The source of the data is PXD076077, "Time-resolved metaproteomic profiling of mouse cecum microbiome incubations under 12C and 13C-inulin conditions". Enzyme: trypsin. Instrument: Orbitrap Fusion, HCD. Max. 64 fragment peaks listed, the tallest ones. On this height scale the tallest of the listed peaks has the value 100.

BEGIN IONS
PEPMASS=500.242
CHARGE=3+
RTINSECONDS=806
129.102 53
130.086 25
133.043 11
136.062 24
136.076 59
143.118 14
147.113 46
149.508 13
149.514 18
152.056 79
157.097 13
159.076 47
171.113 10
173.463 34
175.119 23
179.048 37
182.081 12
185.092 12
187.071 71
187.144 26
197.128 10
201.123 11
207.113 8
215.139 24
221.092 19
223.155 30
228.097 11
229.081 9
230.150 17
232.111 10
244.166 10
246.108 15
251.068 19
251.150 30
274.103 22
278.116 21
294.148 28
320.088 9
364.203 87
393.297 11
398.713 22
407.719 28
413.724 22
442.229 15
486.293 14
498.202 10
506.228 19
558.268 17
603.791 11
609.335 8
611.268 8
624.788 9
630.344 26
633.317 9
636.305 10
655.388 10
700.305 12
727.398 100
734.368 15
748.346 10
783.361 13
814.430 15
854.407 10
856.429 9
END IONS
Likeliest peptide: HIGSYLQGHPDM(+15.99)K [secure, 99%]
Modified residues: oxidation on M12
Matched intensity: 26%
Backbone bonds with an ion: 7 of 12
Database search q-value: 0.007
Matched peaks:
- 129.10: y1-H2O
- 130.09: y1-NH3
- 136.08: imm. Y
- 147.11: y1
- 223.16: a2
- 230.15: y2-CH4SO
- 251.15: b2
- 294.15: y2
- 442.23: y4-CH4SO
- 506.23: y4
- 558.27: b5
- 624.79: y11++
- 636.31: y6-CH4SO
- 700.31: y6
- 856.43: b8